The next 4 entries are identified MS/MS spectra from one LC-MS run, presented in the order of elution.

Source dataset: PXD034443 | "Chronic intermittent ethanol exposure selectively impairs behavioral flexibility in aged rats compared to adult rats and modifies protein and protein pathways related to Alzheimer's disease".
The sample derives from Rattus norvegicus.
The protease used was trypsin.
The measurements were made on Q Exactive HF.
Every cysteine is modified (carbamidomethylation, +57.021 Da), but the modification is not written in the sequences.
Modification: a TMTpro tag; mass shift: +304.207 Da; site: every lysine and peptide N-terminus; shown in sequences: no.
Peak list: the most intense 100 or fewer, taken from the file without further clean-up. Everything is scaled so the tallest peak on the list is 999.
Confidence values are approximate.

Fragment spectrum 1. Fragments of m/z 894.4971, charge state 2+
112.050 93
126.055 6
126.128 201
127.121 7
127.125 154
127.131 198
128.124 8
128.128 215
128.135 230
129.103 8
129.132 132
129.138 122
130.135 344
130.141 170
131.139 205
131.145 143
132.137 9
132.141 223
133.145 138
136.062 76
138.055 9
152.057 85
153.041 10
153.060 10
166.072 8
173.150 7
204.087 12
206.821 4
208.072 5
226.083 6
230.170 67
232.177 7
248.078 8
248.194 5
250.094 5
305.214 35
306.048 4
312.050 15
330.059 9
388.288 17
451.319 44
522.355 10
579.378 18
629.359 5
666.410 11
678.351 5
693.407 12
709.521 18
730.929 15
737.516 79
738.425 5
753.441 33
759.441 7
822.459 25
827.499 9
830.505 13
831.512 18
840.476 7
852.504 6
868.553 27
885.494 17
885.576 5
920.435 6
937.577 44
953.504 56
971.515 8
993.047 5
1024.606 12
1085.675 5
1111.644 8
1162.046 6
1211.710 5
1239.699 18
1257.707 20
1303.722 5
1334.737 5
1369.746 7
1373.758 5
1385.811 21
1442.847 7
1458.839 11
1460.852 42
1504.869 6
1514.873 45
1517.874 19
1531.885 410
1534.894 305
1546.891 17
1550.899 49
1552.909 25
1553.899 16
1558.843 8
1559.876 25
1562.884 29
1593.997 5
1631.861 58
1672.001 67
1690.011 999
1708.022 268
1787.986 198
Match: KMS[+79.9663]SSGAK
Est. probability: 0.90
Other candidates: -
PTMs: phosphorylation on S3; Chemical formula: C55[13C]21H134N13[15N]6O24PS; From protein: 2',3'-cyclic-nucleotide 3'-phosphodiesterase (Cnp, P13233); Protein positions: 20-27; Protein's organism: Rattus norvegicus
Fragment assignments: reporter (126.13) | reporter (127.12) | reporter (127.13) | reporter (127.13) | reporter (128.12) | reporter (128.13) | reporter (128.14) | reporter (129.13) | reporter (129.14) | reporter (130.14) | reporter (130.14) | reporter (131.14) | reporter (131.15) | reporter (132.14) | reporter (132.14) | reporter (133.15) | whole tag (305.21) | y1 (451.32) | y2 (522.36) | y3 (579.38) | y4 (666.41) | a1 (709.52) | b1 (737.52) | y5 (753.44) | y6-H3PO4 (822.46) | b2 (868.55) | precursor-H2O 2+ (885.49) | y6 (920.44) | b3-H3PO4 (937.58) | y7-H3PO4 (953.50) | b4-H3PO4 (1024.61) | b5-H3PO4 (1111.64) | b7-H3PO4 (1239.70) | precursor (1787.99)

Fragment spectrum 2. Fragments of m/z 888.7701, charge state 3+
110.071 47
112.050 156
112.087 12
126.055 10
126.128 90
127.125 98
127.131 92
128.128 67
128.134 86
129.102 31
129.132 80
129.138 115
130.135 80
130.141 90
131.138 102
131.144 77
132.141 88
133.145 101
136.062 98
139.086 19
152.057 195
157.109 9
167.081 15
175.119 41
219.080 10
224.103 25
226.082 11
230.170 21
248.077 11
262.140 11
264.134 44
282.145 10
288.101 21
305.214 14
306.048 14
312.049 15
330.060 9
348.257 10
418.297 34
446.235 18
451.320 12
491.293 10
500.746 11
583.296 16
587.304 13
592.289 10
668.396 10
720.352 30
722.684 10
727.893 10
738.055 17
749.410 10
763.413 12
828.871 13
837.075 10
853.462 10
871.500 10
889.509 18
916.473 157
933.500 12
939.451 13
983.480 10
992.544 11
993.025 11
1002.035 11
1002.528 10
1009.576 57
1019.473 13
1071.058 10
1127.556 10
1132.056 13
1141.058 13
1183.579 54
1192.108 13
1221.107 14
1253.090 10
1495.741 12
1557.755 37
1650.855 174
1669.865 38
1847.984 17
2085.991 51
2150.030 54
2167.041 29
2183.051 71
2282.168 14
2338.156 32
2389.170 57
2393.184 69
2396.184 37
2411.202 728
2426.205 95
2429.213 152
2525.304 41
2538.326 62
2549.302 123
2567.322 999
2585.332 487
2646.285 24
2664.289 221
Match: LSYAGGRPPSYAGS[+79.9663]PVHHAAER
Est. probability: 0.85
Other candidates: LSYAGGRPPS[+79.9663]YAGSPVHHAAER (confidence 0.05)
PTMs: phosphorylation on S14; Chemical formula: C108[13C]7H176N33[15N]2O36P
Fragment assignments for the first candidate: imm H (110.07) | imm R-NH3 (112.09) | reporter (126.13) | reporter (127.13) | reporter (127.13) | reporter (128.13) | reporter (128.13) | reporter (129.13) | reporter (129.14) | reporter (130.14) | reporter (130.14) | reporter (131.14) | reporter (131.14) | reporter (132.14) | reporter (133.15) | y1-H2O (157.11) | y1 (175.12) | whole tag (305.21) | b1 (418.30) | y4 (446.24) | y5 (583.30) | b3 (668.40) | y6 (720.35) | y8 (916.47) | b7-NH3 (992.54) | b7 (1009.58) | y15-H3PO4 (1557.76) | b14-H3PO4 (1650.86) | precursor (2664.29)

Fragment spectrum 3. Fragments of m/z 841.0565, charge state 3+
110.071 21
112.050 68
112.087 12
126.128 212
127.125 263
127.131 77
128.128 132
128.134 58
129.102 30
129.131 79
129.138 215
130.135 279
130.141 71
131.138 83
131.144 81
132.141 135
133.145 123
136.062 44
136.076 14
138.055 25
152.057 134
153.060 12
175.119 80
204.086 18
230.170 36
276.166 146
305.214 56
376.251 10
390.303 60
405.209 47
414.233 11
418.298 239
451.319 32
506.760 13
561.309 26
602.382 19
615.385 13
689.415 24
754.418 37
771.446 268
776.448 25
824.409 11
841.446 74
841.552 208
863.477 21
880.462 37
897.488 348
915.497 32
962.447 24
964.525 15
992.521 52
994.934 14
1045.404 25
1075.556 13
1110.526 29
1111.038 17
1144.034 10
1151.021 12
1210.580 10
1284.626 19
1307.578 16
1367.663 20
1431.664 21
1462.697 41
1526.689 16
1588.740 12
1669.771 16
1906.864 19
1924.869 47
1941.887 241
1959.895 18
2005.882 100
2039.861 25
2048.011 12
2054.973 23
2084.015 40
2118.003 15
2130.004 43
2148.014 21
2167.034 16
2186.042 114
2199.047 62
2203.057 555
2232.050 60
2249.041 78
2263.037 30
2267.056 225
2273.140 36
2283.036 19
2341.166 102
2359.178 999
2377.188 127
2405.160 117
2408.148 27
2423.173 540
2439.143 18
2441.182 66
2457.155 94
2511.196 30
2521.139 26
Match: LPSSSSEM[+15.9949]GSQDGS[+79.9663]PLRETR
Est. probability: 0.99
Other candidates: -
PTMs: oxidation on M8 and phosphorylation on S14; Chemical formula: C92[13C]7H167N28[15N]2O42PS; From protein: Glutathione hydrolase 7 (Ggt7, Q99MZ4); Protein positions: 70-89; Protein's organism: Rattus norvegicus
Fragment assignments: imm R-NH3 (112.09) | reporter (126.13) | reporter (127.13) | reporter (127.13) | reporter (128.13) | reporter (128.13) | reporter (129.13) | reporter (129.14) | reporter (130.14) | reporter (130.14) | reporter (131.14) | reporter (131.14) | reporter (132.14) | reporter (133.15) | y1 (175.12) | y2 (276.17) | whole tag (305.21) | a1 (390.30) | y3 (405.21) | b1 (418.30) | y9-H3PO4 2+ (506.76) | y4 (561.31) | b3 (602.38) | b4 (689.42) | y6-NH3 (754.42) | y6 (771.45) | b5 (776.45) | b6 (863.48) | y8-H3PO4 (897.49) | a7 (964.53) | b7 (992.52) | b8-CH4SO (1075.56) | y12-H3PO4 (1284.63) | y11-H2O (1307.58) | y13-H3PO4 (1431.66) | b12-CH4SO (1462.70) | b12 (1526.69) | y19-H3PO4 (2005.88) | y19-CH4SO (2039.86) | b18-H3PO4 (2148.01) | b19-CH4SO (2283.04) | precursor (2521.14)

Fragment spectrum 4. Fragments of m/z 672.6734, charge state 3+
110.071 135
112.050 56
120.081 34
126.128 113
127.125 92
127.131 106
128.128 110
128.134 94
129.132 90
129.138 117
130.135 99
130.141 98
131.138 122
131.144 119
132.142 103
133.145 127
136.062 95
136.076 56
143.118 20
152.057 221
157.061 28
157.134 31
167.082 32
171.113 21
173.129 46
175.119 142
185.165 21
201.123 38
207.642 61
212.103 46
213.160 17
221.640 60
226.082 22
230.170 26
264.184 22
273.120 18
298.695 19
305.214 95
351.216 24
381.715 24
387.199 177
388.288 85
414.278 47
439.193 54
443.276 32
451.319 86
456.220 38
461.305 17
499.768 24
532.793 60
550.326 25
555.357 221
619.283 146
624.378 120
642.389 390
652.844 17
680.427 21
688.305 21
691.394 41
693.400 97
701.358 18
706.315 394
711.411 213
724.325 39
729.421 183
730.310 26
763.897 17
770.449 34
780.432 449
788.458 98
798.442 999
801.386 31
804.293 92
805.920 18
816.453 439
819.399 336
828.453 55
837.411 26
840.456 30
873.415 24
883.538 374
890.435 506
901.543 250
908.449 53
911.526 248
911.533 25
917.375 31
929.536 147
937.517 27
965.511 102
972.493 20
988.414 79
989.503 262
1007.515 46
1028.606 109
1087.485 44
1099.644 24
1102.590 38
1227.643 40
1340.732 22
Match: HLSSSIVAISYS[+79.9663]PDR
Est. probability: 0.99
Other candidates: -
PTMs: phosphorylation on S12; Chemical formula: C79[13C]7H140N21[15N]2O30P; From protein: MAP7 domain-containing protein 2 (Map7d2, D4A4L4); Protein positions: 221-235; Protein's organism: Rattus norvegicus
Fragment assignments: imm H (110.07) | reporter (126.13) | reporter (127.13) | reporter (127.13) | reporter (128.13) | reporter (128.13) | reporter (129.13) | reporter (129.14) | reporter (130.14) | reporter (130.14) | reporter (131.14) | reporter (131.14) | reporter (132.14) | reporter (133.15) | imm Y (136.08) | int VA-CO (143.12) | int VA (171.11) | int LS-CO (173.13) | y1 (175.12) | int IV-CO (185.17) | int LS (201.12) | int IV (213.16) | b1 2+ (221.64) | y2-NH3 (273.12) | whole tag (305.21) | y3 (387.20) | a1 (414.28) | y4-H3PO4 (456.22) | b8 2+ (550.33) | b2 (555.36) | y5-H3PO4 (619.28) | b3-H2O (624.38) | b3 (642.39) | y6-H3PO4 (706.32) | b4-H2O (711.41) | b4 (729.42) | a5 (788.46) | b5-H2O (798.44) | y6 (804.29) | b5 (816.45) | y7-H3PO4 (819.40) | y8-H3PO4 (890.44) | a6 (901.54) | b6-H2O (911.53) | y7 (917.38) | b6 (929.54) | y8 (988.41) | y9-H3PO4 (989.50) | b7 (1028.61) | y9 (1087.49) | b8 (1099.64) | y10-H3PO4 (1102.59)